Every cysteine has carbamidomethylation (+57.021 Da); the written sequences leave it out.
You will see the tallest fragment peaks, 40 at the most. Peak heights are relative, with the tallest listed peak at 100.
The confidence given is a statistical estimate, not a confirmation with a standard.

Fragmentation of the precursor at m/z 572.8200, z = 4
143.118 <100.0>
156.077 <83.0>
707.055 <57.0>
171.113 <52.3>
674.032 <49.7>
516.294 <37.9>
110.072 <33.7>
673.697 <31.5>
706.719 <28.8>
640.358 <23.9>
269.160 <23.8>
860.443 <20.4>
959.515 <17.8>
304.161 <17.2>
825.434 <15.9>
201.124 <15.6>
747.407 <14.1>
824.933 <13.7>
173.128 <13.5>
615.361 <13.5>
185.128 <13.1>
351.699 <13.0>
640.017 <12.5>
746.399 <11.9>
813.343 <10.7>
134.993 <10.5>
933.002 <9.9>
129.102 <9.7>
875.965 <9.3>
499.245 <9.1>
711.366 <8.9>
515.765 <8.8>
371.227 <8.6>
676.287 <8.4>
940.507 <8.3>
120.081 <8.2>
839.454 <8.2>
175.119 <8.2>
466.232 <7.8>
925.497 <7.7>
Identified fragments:
* 110.072 = immonium H
* 143.118 = a2
* 156.077 = y1
* 171.113 = b2
* 173.128 = int. VT-CO
* 201.124 = int. VT
* 269.160 = y2
* 371.227 = b4
* 640.017 = y16³⁺
* 673.697 = y17³⁺
* 674.032 = b18³⁺
* 706.719 = y18³⁺
* 707.055 = y18³⁺+i
* 711.366 = y6
* 824.933 = y13²⁺
* 825.434 = y13²⁺+i
* 839.454 = y7
* 940.507 = y8
* 959.515 = y16²⁺
Shortlist: {"AVVTGLVHKWAWTKDDVILH": "fairly high, 90%"}
Modifications: none
Calculated monoisotopic mass: 2287.2477 Da
Precursor error: +1.4 ppm
Share of listed intensity explained: 68%
Source protein: Malonate--CoA ligase ACSF3, mitochondrial (ACSF3, Q4G176)
Residues: 221-240
Measured neutral mass: 2287.251 Da
Residues the ladder does not order: A1-V2, G5-V7, H8-W12, D15-I18

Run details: Biological source: Homo sapiens. Fragmentation was done with HCD.